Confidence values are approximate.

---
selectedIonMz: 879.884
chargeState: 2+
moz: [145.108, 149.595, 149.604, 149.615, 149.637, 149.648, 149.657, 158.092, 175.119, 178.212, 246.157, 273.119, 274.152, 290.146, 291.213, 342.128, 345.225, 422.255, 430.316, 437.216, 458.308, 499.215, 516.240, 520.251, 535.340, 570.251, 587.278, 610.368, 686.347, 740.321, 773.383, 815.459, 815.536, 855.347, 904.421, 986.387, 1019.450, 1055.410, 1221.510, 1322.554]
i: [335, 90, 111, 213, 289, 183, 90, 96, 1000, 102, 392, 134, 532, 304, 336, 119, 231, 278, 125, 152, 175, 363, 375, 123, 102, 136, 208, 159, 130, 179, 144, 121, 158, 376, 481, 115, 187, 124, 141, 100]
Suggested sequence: [iTRAQ4plex]-EYTSDDMSVAPEDR
Assignment confidence: near certain, 99%
Modifications: an iTRAQ 4-plex tag on the N-terminus | Bond coverage: 11 of 13 | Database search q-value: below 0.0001 | Protein: Brefeldin A-inhibited guanine nucleotide-exchange protein 1 (Arfgef1, G3X9K3) | Residues: 1360-1373 | Measured neutral mass: 1757.753 Da | Order not fixed by the main ion series: S4-D5, P11-E12
Fragment matches: 145.108 whole tag | 158.092 y1-NH3 | 175.119 y1 | 246.157 a1 | 273.119 y2-NH3 | 274.152 b1 | 290.146 y2 | 342.128 int(PED) | 437.216 b2 | 499.215 y4-NH3 | 516.240 y4 | 520.251 b3-H2O | 570.251 y5-NH3 | 587.278 y5 | 686.347 y6 | 740.321 b5 | 773.383 y7 | 855.347 b6 | 904.421 y8 | 986.387 b7 | 1019.450 y9 | 1055.410 b8-H2O | 1221.510 y11 | 1322.554 y12

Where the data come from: The sample was sourced from Mus musculus. Experimental condition: material: sperm; itraq mix: Cmtm4 knockout and wild type. Proteins were digested with trypsin. Instrument for these spectra: Q Exactive.